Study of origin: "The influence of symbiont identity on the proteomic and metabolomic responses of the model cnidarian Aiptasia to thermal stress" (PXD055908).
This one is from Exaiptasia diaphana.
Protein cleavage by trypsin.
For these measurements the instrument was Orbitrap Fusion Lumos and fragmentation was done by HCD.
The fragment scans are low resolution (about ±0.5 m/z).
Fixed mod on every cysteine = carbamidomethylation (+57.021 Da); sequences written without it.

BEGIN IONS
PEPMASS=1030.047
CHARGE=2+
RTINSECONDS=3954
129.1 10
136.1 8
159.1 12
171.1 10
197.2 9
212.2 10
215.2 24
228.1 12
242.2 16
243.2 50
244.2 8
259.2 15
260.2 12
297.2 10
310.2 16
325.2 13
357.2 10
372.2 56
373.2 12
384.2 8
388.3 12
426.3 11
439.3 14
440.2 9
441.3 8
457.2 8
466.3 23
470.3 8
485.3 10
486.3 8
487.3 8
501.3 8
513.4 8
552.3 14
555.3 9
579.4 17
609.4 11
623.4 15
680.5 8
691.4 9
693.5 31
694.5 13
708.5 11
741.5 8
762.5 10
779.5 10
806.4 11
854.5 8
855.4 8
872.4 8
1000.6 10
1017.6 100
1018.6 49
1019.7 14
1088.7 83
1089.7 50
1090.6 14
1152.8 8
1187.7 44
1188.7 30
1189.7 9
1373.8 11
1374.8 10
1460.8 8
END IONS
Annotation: 310.2 = y(2) | 466.3 = y(4) | 579.4 = y(5) | 693.5 = y(6) | 806.4 = y(7) | 1017.6 = y(9) | 1088.7 = y(10) | 1187.7 = y(11) | 1373.8 = y(12) | 1460.8 = y(13) | 243.2 = b(2) | 372.2 = b(3) | 485.3 = b(4) | 872.4 = b(7) | 129.1 = y(1)-H2O | 1000.6 = y(9)-NH3 | 854.5 = b(7)-H2O | 215.2 = a(2) | 457.2 = a(4) | 136.1 = immonium Y | 159.1 = immonium W | 373.2 = b(3) M+1 | 694.5 = y(6) M+1 | 1018.6 = y(9) M+1 | 1089.7 = y(10) M+1 | 1188.7 = y(11) M+1 | 1374.8 = y(12) M+1
Assignment: IEEINSWVAPNINLGVYK
Certainty: secure, 99%
Modifications: none
Calculated mass: 2058.0786 Da
Intensity explained: 65%
Bond coverage: 13 of 17
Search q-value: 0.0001
Observed mass: 2058.079 Da
Order not fixed by the main ion series: I1-E2, P10-N11, G15-V16, Y17-K18